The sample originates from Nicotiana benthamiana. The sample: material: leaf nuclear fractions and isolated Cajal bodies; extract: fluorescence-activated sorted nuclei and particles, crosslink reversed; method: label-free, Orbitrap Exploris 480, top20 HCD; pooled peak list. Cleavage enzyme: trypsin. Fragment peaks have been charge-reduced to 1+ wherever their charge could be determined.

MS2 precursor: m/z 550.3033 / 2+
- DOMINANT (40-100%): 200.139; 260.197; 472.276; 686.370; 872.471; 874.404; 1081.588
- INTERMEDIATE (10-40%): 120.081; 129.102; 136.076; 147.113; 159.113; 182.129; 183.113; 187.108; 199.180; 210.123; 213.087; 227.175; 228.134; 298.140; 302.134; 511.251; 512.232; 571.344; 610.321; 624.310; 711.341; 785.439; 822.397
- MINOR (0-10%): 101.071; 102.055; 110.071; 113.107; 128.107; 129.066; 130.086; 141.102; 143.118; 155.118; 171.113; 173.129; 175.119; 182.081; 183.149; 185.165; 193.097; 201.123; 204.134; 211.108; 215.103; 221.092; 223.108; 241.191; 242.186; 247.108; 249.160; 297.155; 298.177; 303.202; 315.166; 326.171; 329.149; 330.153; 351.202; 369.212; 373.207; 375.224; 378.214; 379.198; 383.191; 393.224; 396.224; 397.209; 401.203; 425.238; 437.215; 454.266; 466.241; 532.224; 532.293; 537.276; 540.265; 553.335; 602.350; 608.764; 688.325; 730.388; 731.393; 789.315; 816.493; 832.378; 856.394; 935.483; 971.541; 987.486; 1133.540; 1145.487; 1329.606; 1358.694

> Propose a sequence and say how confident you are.
QVSVDVPDIK
Certainty: 0.99
Alternatives: -

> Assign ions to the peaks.
mz,ion
101.07,a1
129.10,y1-H2O
130.09,y1-NH3
147.11,y1
159.11,internal VS-CO
187.11,internal VS
200.14,a2
210.12,b2-H2O
211.11,b2-NH3
213.09,internal PD
215.10,internal VD
228.13,b2
242.19,y2-H2O
260.20,y2
297.16,b3-H2O
298.14,b3-NH3
302.13,internal SVD
315.17,b3
326.17,internal PDI
375.22,y3
393.22,y7 2+
396.22,b4-H2O
397.21,b4-NH3
401.20,internal VSVD
425.24,internal VPDI
454.27,y4-H2O
472.28,y4
511.25,b5-H2O
512.23,b5-NH3
553.34,y5-H2O
571.34,y5
610.32,b6-H2O
686.37,y6
785.44,y7
822.40,b8-H2O
872.47,y8
935.48,b9-H2O
971.54,y9

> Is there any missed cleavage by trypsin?
None.

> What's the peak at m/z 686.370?
m/z 686.370, ion y6, the last 6 residues (DVPDIK), charge 1+.

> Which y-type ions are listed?
y1, y2, y3, y4, y5, y6, y7, y8 and y9.